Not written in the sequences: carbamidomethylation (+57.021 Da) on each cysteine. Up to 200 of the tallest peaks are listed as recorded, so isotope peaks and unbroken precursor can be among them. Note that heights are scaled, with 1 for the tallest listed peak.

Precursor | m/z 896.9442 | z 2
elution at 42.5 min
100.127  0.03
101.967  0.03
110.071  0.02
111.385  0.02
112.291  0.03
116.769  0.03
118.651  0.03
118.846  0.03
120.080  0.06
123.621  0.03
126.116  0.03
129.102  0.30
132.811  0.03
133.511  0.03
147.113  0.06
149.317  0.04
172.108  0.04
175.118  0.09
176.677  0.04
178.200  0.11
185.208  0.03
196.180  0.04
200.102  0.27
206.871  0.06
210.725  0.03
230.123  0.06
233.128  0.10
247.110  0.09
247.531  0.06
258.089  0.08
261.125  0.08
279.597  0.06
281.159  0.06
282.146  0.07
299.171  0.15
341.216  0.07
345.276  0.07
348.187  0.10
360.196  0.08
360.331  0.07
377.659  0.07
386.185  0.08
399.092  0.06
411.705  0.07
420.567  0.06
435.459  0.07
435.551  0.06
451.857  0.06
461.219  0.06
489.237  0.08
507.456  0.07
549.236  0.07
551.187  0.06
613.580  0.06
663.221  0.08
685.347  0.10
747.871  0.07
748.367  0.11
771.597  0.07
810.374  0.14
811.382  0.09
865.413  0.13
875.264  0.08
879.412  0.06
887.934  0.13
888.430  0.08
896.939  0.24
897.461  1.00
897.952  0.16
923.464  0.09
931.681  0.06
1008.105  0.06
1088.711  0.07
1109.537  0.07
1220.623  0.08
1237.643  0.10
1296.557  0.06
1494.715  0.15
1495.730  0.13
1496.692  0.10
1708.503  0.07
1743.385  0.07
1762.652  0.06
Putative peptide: QAVPCKWIWFENSK
Estimated probability: 99%
Modifications: only the fixed ones | Chemical formula: C84H121N21O21S | Calculated monoisotopic mass: 1791.8767 Da | Precursor error: -1.6 ppm | Matched intensity: 38% | Bonds covered: 8 of 13
Fragment annotation: imm F at 120.08; y1-H2O at 129.10; y1 at 147.11; a2 at 172.11; b2 at 200.10; b3-H2O at 281.16; b3-NH3 at 282.15; b3 at 299.17; y3 at 348.19; int PCK at 386.19; int PCKWI at 685.35; y11^2 at 747.87; y11^2+i at 748.37; y6 at 810.37; y6+i at 811.38; precursor-H2O^2 at 887.93; precursor-H2O^2+i at 888.43; precursor^2 at 896.94; y7 at 923.46; y8 at 1109.54; y9-NH3 at 1220.62; y9 at 1237.64; y11 at 1494.72; y11+i at 1495.73

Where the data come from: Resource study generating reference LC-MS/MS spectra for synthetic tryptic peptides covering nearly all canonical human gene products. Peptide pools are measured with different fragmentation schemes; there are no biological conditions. Experimental condition: run type: standard. Precursors were fragmented using HCD. Material: synthetic peptides.